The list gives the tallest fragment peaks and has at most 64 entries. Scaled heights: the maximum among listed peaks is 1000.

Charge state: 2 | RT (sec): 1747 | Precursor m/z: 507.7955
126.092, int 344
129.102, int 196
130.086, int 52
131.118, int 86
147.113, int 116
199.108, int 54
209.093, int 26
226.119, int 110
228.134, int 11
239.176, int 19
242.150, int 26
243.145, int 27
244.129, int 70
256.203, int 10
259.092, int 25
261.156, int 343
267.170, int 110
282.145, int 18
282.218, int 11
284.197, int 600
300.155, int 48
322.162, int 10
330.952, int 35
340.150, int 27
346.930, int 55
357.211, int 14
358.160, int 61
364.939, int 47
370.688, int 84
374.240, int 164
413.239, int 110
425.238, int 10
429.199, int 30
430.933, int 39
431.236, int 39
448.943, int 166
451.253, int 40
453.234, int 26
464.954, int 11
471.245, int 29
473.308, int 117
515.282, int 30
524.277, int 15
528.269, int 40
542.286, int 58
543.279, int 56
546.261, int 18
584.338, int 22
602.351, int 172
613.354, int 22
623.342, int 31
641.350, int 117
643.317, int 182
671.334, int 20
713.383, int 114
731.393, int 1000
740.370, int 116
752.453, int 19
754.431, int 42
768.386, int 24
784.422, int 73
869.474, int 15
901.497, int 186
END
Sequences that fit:
#1 (ac)-LKEEVINK (prob. 65%)
#2 LK(ac)EEVINK (prob. 35%)
Same sequence; the site is what is uncertain.
Source protein: Cilia- and flagella-associated protein 36 (CFAP36, Q96G28); Protein's organism: Homo sapiens; Measured neutral mass: 1013.576 Da
Peak annotations for the leading candidate: 129.102 -> y1-H2O, 130.086 -> y1-NH3, 147.113 -> y1, 228.134 -> internal IN, 243.145 -> y2-H2O, 244.129 -> y2-NH3, 256.203 -> a2, 259.092 -> internal EE, 261.156 -> y2, 267.170 -> b2-NH3, 284.197 -> b2, 340.150 -> internal EEV-H2O, 357.211 -> y3-NH3, 358.160 -> internal EEV, 374.240 -> y3, 413.239 -> b3, 471.245 -> internal EEVI, 473.308 -> y4, 542.286 -> b4, 584.338 -> y5-H2O, 602.351 -> y5, 613.354 -> a5, 623.342 -> b5-H2O, 641.350 -> b5, 713.383 -> y6-H2O, 731.393 -> y6, 754.431 -> b6

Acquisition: Sampled organism(s): Homo sapiens. Digestion of the proteins employed trypsin. Spectra were acquired by HCD fragmentation.